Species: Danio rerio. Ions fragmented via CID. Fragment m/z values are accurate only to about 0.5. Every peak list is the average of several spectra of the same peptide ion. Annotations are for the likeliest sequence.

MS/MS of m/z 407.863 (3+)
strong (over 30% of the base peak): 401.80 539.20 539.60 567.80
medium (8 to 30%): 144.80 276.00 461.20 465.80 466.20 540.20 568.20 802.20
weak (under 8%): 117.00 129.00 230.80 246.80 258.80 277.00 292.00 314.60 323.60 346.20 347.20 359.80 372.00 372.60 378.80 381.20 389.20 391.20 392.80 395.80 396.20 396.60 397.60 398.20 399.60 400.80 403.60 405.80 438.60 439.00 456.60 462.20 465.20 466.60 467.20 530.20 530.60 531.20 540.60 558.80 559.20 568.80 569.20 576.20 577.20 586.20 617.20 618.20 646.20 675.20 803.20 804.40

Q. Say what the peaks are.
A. 346.20 is y3 +AQK | 461.20 is y4 +D | 576.20 is y5 +D | 802.20 is y7 +PE | 465.80 is y8++ +K | 539.20 is y9++ +F | 567.80 is y10++ +G | 292.00 is b3 +SGF | 646.20 is b6 +KPE | 323.60 is b6++ | 438.60 is b8++ +DD | 117.00 is a2 | 462.20 is y4 iso1 | 577.20 is y5 iso1 | 803.20 is y7 iso1

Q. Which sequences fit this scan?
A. SGFKPEDDAQK
Match probability: 99%

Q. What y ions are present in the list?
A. y3, y4, y5, y7, y8, y9 and y10.

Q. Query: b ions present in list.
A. b3, b6 and b8.